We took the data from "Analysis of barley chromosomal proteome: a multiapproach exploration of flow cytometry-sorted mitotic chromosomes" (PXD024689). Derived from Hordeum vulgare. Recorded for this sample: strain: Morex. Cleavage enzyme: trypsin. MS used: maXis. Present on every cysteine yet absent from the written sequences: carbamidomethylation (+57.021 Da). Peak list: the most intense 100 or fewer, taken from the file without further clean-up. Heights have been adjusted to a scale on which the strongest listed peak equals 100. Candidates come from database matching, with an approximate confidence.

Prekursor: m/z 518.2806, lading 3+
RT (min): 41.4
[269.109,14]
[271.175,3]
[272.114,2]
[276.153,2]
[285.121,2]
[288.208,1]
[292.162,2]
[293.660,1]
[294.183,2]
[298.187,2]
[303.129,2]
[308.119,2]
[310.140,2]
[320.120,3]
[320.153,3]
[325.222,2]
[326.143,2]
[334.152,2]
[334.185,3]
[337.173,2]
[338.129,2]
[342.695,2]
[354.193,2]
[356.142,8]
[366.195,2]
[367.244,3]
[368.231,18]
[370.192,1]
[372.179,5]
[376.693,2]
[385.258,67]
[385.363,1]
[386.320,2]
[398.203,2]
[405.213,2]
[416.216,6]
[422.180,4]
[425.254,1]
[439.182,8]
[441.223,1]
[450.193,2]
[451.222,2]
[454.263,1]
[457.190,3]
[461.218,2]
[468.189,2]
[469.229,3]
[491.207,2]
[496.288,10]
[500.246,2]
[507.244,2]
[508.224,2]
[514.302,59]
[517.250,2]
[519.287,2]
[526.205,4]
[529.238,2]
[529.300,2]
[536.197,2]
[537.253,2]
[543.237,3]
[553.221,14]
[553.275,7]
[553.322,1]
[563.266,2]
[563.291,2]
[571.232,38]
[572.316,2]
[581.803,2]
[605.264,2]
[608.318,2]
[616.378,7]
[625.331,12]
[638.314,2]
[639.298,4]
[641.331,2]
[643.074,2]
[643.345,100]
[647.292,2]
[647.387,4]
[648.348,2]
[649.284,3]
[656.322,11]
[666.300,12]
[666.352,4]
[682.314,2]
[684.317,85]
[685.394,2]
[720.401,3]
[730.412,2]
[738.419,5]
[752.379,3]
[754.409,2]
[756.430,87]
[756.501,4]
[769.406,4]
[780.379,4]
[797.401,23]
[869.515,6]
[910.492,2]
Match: MHSTNLLLEEPIR
ID confidence: 99%
Elemental formula: C67H113N19O21S | Monoisotopic mass: 1551.8079 Da | Share of listed intensity explained: 78% | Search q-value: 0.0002 | Precursor neutral mass: 1551.820 Da
Fragment ions:
ion	m/z
b2	269.109
y2-NH3	271.175
y2	288.208
b6-NH3++	334.152
b3-H2O	338.129
b3	356.142
y3-NH3	368.231
LEE internal	372.179
y3	385.258
STNL internal	416.216
b4-H2O	439.182
b4	457.190
LEEP internal	469.229
y4-H2O	496.288
y4	514.302
a5	543.237
b5-H2O	553.221
b5	571.232
y5-H2O	625.331
y5	643.345
a6	656.322
b6	684.317
y6-H2O	738.419
y6	756.430
a7	769.406
b7-NH3	780.379
b7	797.401
y7	869.515
b8	910.492